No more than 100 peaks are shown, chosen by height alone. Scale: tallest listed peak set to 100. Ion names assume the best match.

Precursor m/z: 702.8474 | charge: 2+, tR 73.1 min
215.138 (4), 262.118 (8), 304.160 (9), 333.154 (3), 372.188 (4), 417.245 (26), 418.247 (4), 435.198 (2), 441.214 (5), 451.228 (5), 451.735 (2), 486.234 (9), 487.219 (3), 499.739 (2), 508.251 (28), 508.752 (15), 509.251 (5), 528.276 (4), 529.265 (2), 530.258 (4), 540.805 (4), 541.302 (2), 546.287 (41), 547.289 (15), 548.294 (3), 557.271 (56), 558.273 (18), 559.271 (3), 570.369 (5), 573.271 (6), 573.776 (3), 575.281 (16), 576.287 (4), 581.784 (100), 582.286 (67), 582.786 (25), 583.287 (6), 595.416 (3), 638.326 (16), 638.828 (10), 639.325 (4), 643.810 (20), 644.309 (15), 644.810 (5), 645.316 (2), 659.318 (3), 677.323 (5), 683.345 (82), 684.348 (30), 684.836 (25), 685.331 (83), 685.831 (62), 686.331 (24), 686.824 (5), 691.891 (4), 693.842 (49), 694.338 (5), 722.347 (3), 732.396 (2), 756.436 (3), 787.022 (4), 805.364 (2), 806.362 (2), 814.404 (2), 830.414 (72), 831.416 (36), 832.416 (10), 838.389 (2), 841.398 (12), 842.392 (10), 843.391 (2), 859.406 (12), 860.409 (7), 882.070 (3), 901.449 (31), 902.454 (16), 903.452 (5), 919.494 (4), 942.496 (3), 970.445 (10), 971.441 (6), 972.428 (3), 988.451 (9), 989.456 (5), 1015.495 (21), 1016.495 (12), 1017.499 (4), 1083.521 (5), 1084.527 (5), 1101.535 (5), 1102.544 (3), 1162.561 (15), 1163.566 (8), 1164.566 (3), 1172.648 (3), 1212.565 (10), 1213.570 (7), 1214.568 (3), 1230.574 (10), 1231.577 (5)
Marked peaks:
304.160: y2
417.245: y3
546.287: y4
683.345: y5
830.414: y6
901.449: y7
451.228: y7^2
1015.495: y8
508.251: y8^2
1162.561: y9
581.784: y9^2
638.326: y10^2
575.281: b5
722.347: b6
859.406: b7
988.451: b8
1101.535: b9
1230.574: b10
528.276: y4-H2O
529.265: y4-NH3
499.739: y8-NH3^2
573.271: y9-NH3^2
372.188: b3-H2O
486.234: b4-H2O
487.219: b4-NH3
557.271: b5-H2O
841.398: b7-H2O
970.445: b8-H2O
1083.521: b9-H2O
1212.565: b10-H2O
215.138: a2
547.289: a5
831.416: a7
693.842: precursor-H2O^2
262.118: FN internal
333.154: FNA internal
418.247: y3+i
508.752: y8^2+i
509.251: y8^2+2i
548.294: a5+i
558.273: b5-H2O+i
559.271: b5-H2O+2i
573.776: y9-NH3^2+i
576.287: b5+i
582.286: y9^2+i
582.786: y9^2+2i
583.287: y9^2+3i
638.828: y10^2+i
639.325: y10^2+2i
684.348: y5+i
694.338: precursor-H2O^2+i
832.416: a7+i
860.409: b7+i
902.454: y7+i
903.452: y7+2i
971.441: b8-H2O+i
989.456: b8+i
1016.495: y8+i
1017.499: y8+2i
1084.527: b9-H2O+i
1102.544: b9+i
1163.566: y9+i
1164.566: y9+2i
1213.570: b10-H2O+i
1214.568: b10-H2O+2i
1231.577: b10+i
Peptide matches:
  EIFNAFHELER (firm, 99%)
Error: -2.2 ppm
Matched intensity: 76%
Precursor neutral mass: 1403.680 Da
Order not shown by the fragments: none

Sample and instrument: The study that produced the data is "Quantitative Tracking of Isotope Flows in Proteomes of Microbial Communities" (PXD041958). Experimental condition: organism: acid mine drainage microbial community; material: biofilm; time: time point 0; setting: laboratory bioreactor, 40 °C, aerobic. Protease used: trypsin. Acquisition details: instrument LTQ Orbitrap Velos, fragmentation CID.